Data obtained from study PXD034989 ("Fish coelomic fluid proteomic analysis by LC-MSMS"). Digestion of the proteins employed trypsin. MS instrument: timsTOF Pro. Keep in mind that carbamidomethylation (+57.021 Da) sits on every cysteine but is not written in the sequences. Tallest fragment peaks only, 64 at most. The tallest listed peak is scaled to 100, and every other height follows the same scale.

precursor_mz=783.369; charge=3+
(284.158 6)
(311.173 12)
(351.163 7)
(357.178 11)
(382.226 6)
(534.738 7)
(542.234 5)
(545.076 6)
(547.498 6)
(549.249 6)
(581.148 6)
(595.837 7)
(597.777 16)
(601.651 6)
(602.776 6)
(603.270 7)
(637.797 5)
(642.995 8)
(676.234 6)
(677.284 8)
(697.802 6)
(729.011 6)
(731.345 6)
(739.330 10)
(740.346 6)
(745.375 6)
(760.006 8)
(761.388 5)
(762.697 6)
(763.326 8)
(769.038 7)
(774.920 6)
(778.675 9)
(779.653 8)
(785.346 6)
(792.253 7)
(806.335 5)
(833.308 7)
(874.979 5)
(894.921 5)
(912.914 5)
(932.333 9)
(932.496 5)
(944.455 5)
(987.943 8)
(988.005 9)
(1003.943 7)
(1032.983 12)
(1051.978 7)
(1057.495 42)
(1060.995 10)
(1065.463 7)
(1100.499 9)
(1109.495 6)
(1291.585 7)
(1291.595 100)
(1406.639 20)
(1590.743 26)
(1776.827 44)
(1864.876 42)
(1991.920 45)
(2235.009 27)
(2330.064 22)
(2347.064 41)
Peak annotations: 357.178 = b4, 597.777 = y11^2, 637.797 = b12-NH3^2, 739.330 = y14^2, 740.346 = b7-H2O, 987.943 = y18-NH3^2, 1051.978 = y20-NH3^2, 1057.495 = b10, 1109.495 = y21-NH3^2, 1291.595 = b12, 1406.639 = y13, 1590.743 = y15, 1776.827 = y16, 1991.920 = y18, 2235.009 = y21
Peptide call: IDGAQSWLADPHGGPEGEENIR
Assignment confidence: fairly confident, 90%
Calculated monoisotopic mass: 2347.0829 Da
Explained intensity: 47%
Cleavages seen: 9 of 21
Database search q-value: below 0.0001